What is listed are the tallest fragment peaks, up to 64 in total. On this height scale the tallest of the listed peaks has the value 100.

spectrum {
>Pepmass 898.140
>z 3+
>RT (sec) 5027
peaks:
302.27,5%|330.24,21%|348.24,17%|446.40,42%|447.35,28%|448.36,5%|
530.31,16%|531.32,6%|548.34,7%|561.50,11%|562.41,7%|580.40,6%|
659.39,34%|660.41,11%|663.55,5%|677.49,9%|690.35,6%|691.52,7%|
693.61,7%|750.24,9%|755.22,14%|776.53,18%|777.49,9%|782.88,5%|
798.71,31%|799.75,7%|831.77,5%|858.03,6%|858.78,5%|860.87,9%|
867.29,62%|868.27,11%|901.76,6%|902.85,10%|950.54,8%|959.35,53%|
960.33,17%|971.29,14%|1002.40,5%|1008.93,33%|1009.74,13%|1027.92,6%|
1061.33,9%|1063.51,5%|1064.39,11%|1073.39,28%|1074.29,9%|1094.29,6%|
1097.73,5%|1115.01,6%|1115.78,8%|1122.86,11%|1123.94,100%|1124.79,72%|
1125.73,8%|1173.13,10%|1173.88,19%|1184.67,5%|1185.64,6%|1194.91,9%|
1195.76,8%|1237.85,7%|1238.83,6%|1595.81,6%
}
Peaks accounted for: 446.40 [y4], 561.50 [y5], 690.35 [y6], 1122.86 [y7], 755.22 [y11 2+], 798.71 [y12 2+], 867.29 [y13 2+], 902.85 [y14 2+], 959.35 [y15 2+], 1008.93 [y16 2+], 1073.39 [y17 2+], 1123.94 [y18 2+], 1173.13 [y19 2+], 782.88 [y19 3+], 831.77 [y20 3+], 860.87 [y21 3+], 348.24 [b3], 548.34 [b5], 677.49 [b6], 776.53 [b7], 1097.73 [b10], 1184.67 [b11], 1002.40 [b16 2+], 858.03 [y13-H2O 2+], 1064.39 [y17-H2O 2+], 1237.85 [y20-H2O 2+], 330.24 [b3-H2O], 530.31 [b5-H2O], 659.39 [b6-H2O], 531.32 [b5-H2O 13C], 660.41 [b6-H2O 13C], 777.49 [b7 13C]
Rank 1: [Acetyl]-ASFVTEVLAHSGSLEK[iTRAQ8plex]EDLGTR
Estimated confidence: 99%
Modified residues: acetylation on the N-terminus and an iTRAQ 8-plex tag on K16
Formula: C110[13C]7H190N31[15N]O40
Backbone bonds with an ion: 15 of 21
Source protein: Centromere/kinetochore protein zw10 homolog (Zw10, Q4V8C2)
Neutral mass: 2691.398 Da

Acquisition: The analysed material came from Rattus rattus. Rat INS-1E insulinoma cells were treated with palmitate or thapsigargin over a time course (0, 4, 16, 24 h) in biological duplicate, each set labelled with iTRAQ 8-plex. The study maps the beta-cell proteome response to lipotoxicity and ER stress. Sample details: material: INS-1E insulinoma cells; strain: INS-1E. The proteins were cleaved with trypsin. Note that the data were acquired on LTQ Orbitrap Velos with CID fragmentation. Expect fragment mass errors of up to 0.5 m/z.